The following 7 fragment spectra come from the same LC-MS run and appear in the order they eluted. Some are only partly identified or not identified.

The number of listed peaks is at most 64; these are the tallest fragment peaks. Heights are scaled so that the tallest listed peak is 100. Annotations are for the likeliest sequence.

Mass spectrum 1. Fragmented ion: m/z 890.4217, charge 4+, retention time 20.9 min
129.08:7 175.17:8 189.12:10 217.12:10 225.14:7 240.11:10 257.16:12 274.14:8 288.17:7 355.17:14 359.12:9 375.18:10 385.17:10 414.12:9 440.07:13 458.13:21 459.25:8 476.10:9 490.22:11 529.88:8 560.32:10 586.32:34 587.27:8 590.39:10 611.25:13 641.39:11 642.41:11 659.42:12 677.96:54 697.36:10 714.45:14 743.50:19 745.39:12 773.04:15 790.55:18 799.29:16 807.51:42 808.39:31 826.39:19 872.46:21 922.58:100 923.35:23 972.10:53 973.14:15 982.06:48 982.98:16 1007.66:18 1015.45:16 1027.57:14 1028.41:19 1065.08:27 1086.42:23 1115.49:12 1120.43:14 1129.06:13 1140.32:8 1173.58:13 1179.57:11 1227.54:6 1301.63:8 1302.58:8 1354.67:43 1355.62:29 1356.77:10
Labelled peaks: 129.08 is y1-H2O | 189.12 is a2 | 217.12 is b2 | 274.14 is b3 | 288.17 is y3-NH3 | 375.18 is b4 or y4-NH3 | 458.13 is b5-H2O | 459.25 is b5-H2O 13C | 476.10 is b5 | 586.32 is y6 | 677.96 is y14²⁺ | 697.36 is y7-NH3 | 714.45 is y7 | 743.50 is y15²⁺ | 773.04 is b15²⁺ | 807.51 is y17²⁺ | 922.58 is y19²⁺ | 972.10 is y20²⁺ | 1007.66 is y21²⁺ | 1015.45 is b10 | 1065.08 is y22²⁺ | 1086.42 is b11 | 1115.49 is y11 | 1129.06 is y23²⁺ | 1173.58 is b12 | 1227.54 is y25-H2O²⁺ | 1301.63 is b13 | 1302.58 is b13 13C | 1354.67 is y14 | 1355.62 is y14 13C
Proposed peptide: SEGTTPEKNAASQQDAVTEGAMPAATGKDQPPSTGK at M+1 - 0.90
Matched intensity: 57% | Residues the ladder does not order: S1-E2, P6-A10, T18-E19, G20-A21, P23-A25, T26-D29, P31-K36

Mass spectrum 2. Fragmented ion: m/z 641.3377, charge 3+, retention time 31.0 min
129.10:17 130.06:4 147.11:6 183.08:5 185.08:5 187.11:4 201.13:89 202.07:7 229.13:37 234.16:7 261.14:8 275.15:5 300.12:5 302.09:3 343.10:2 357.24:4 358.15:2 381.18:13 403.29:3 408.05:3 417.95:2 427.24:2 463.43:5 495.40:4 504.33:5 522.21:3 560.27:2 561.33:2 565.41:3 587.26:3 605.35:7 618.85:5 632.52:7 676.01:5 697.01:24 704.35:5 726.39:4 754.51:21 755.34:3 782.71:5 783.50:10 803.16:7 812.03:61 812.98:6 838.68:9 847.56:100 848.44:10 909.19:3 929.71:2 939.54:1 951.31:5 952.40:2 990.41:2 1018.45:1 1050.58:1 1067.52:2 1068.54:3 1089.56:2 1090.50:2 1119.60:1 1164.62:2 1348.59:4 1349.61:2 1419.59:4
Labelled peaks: 129.10 is y1-H2O | 147.11 is y1 | 201.13 is a2 | 229.13 is b2 | 275.15 is y2 | 300.12 is b3 | 403.29 is y4 | 504.33 is y5 | 587.26 is b6 | 605.35 is y6 | 697.01 is y13²⁺ | 704.35 is y7 | 754.51 is y14²⁺ | 812.03 is y15²⁺ | 838.68 is y16-H2O²⁺ | 847.56 is y16²⁺ | 1090.50 is b10
Proposed peptide: DLAN(deam)DGYRAIQVTTGAKK - 0.90 / DLANDGYRAIQ(deam)VTTGAKK - 0.05
Matched intensity: 67% | Residues the ladder does not order: D1-L2, Y7-I10, G15-A16

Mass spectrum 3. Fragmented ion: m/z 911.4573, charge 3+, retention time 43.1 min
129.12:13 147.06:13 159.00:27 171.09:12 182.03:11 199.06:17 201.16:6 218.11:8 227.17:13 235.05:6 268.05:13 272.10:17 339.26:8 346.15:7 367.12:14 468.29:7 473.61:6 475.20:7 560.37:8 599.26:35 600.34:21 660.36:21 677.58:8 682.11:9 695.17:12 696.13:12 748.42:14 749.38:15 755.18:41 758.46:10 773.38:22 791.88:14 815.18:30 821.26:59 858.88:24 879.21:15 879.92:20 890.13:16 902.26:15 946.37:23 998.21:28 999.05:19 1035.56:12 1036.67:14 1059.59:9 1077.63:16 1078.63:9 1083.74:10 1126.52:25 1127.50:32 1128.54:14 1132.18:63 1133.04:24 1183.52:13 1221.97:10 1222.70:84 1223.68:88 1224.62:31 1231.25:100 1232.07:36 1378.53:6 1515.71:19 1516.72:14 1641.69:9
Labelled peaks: 129.12 is y1-H2O | 147.06 is y1 | 159.00 is b2 | 201.16 is y2-NH3 | 218.11 is y2 | 272.10 is b3 | 346.15 is y3 | 473.61 is b9²⁺ | 475.20 is y4 | 660.36 is y6 | 755.18 is y19³⁺ | 758.46 is y13²⁺ | 773.38 is y7 | 791.88 is b14²⁺ | 821.26 is y21³⁺ | 858.88 is y22³⁺ | 946.37 is b9 | 1035.56 is y9 | 1083.74 is y18²⁺ | 1132.18 is y19²⁺ | 1231.25 is y21²⁺ | 1378.53 is y12 | 1515.71 is y13 | 1516.72 is y13 13C
Proposed peptide: SALPTPHEIRN(deam)HLDDYVIGQEQAK - 0.45 / SALPTPHEIR(cit)NHLDDYVIGQEQAK - 0.40

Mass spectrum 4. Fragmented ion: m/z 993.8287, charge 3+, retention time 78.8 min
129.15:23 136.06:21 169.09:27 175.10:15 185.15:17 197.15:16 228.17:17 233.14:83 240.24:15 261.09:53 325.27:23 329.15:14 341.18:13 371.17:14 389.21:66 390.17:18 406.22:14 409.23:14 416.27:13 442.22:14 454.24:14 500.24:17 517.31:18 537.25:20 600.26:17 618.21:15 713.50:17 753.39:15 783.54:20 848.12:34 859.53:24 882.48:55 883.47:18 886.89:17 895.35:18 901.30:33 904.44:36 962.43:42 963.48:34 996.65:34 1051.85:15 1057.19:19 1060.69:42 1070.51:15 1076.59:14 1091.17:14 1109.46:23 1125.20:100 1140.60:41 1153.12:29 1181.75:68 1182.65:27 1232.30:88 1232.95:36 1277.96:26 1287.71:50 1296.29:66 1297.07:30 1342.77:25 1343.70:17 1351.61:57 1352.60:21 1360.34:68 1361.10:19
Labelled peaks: 233.14 is a2 | 261.09 is b2 | 371.17 is b3-H2O | 389.21 is b3 | 390.17 is b3 13C | 409.23 is y3 | 500.24 is b4-NH3 | 517.31 is b4 | 537.25 is y4 | 600.26 is b5-H2O | 618.21 is b5 | 713.50 is b6-H2O | 753.39 is y6 | 783.54 is y13²⁺ | 848.12 is y14²⁺ | 904.44 is y15²⁺ | 996.65 is y17²⁺ | 1060.69 is y18²⁺ | 1125.20 is y19²⁺ | 1181.75 is y20²⁺ | 1232.30 is y21²⁺ | 1296.29 is y22²⁺ | 1360.34 is y23²⁺
Proposed peptide: M(ox)LQQTIEQALLEQGRITEKTN(deam)QNFE - 0.75 / M(ox)LQQTIEQALLEQ(deam)GRITEKTNQNFE - 0.10 / M(ox)LQQTIEQALLEQGRITEKTNQ(deam)NFE - 0.10

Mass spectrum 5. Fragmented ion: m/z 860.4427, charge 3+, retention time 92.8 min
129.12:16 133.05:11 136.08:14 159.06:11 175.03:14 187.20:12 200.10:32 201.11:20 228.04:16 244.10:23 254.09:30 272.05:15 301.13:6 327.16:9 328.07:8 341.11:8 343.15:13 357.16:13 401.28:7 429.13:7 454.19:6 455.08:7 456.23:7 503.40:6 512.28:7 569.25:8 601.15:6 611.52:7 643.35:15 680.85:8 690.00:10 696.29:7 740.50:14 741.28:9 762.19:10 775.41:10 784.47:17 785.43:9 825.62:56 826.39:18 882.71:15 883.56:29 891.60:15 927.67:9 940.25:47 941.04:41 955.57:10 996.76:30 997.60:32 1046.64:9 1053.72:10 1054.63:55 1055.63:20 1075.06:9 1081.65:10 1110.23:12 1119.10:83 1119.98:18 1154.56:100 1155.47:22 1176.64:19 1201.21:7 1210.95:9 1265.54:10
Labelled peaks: no ion series assigned
Proposed peptide: no reliable match

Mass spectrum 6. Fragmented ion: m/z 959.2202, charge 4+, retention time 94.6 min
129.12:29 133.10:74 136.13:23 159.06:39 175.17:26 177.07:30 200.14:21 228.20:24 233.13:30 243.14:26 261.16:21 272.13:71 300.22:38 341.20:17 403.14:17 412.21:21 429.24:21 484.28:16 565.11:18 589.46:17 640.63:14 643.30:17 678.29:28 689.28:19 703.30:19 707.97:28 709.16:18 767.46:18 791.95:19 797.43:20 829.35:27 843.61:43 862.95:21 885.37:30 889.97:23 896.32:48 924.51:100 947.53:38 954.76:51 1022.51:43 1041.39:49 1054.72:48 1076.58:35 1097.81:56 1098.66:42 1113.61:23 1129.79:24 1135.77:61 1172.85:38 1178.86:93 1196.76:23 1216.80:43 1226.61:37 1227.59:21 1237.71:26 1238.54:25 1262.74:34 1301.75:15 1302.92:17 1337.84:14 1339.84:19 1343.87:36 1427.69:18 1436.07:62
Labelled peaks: 129.12 is y1-H2O | 136.13 is immonium Y | 159.06 is immonium W | 272.13 is a2 | 300.22 is b2 | 429.24 is b3 | 689.28 is y5 | 889.97 is y14²⁺ | 954.76 is precursor-H2O⁴⁺ | 1041.39 is y25³⁺ | 1097.81 is y27³⁺ | 1135.77 is y28³⁺ | 1178.86 is y29³⁺ | 1337.84 is y10
Proposed peptide: WLELGLTDEEKQNQLEQLAEQYDELKHEFEK at M+1 - 0.75 / WLELGLTDEEKQNQLEQ(deam)LAEQYDELKHEFEK - 0.05

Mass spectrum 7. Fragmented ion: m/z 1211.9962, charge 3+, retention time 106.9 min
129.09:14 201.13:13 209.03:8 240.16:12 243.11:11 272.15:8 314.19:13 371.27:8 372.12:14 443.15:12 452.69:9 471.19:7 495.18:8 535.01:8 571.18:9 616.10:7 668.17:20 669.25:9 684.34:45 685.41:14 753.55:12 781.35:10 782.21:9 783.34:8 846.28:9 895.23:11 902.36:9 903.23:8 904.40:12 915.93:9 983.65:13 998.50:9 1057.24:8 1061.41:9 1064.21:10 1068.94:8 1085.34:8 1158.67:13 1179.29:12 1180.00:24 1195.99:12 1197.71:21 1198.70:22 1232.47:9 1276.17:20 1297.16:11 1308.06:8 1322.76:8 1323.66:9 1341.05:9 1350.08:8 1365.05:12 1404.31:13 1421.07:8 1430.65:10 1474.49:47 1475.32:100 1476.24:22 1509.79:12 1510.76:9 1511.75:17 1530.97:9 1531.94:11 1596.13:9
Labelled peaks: 201.13 is b2 | 314.19 is b3 | 443.15 is b4 | 452.69 is y7²⁺ | 571.18 is b5 | 616.10 is y10²⁺ | 684.34 is b6 | 685.41 is b6 13C | 781.35 is b7 | 904.40 is y7 | 915.93 is y15²⁺ | 1064.21 is b19²⁺ | 1474.49 is y25²⁺ | 1511.75 is b27-H2O²⁺ | 1530.97 is y26²⁺
Proposed peptide: SLIEKIPTAKPELFAYPLDWSIVDSILMERR at M+3 - 0.90
Matched intensity: 27% | Residues the ladder does not order: S1-L2, T8-Y16, P17-D19, W20-S21, I22-D24, S25-R31

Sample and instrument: For digestion, trypsin was used. The peptide ions were fragmented by HCD; the mass spectrometer was Orbitrap Fusion. The fragment scans are low resolution (about ±0.5 m/z).